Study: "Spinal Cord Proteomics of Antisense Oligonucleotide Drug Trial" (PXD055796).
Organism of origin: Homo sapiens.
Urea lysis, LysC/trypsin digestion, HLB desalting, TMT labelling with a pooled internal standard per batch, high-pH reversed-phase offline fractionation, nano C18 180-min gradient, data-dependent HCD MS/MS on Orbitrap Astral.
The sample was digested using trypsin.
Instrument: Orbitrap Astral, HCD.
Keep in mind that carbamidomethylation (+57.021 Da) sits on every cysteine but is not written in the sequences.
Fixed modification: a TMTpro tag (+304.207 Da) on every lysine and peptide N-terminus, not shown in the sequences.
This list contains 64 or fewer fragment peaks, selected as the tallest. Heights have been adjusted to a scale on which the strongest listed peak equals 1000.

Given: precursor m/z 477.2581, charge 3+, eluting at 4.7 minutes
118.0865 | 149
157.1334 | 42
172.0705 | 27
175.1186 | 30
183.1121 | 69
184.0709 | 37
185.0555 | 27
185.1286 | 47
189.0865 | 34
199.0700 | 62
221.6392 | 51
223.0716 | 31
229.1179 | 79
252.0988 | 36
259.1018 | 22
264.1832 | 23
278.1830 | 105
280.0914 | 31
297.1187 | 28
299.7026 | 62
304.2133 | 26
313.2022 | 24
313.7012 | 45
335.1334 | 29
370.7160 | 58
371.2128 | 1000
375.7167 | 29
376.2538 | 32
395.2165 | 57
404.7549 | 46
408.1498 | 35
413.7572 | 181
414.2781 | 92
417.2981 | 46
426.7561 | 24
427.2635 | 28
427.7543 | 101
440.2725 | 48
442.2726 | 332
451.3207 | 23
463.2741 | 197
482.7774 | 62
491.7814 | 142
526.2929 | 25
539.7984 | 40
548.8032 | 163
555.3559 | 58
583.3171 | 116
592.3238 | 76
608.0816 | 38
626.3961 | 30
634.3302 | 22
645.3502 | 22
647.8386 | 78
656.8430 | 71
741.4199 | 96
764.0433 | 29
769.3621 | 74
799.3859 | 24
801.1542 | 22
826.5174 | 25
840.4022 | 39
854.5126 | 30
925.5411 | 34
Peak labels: 118.0865: y1; 157.1334: internal-IA-CO; 172.0705: internal-GN; 185.1286: internal-IA; 221.6392: b1^2; 229.1179: y2-H2O; 259.1018: internal-GNS; 278.1830: b2^2; 313.7012: b3^2; 371.2128: b4^2; 414.2781: a1; 427.7543: b5^2; 442.2726: b1; 463.2741: b6^2; 482.7774: b7-H2O^2; 491.7814: b7^2; 539.7984: b8-H2O^2; 548.8032: b8^2; 555.3559: b2; 583.3171: b9-H2O^2; 592.3238: b9^2; 626.3961: b3; 647.8386: b10-H2O^2; 656.8430: b10^2; 741.4199: b4; 854.5126: b5; 925.5411: b6
Proposed sequence: HIADLAGNSEV (0.99)
PTMs: only the fixed ones; Precursor mass error: -0.6 ppm; Matched intensity: 69%; Cleavages seen: 10 of 10; Protein match: Alpha-enolase (ENO1, P06733); Organism: Homo sapiens; Order taken from the database: none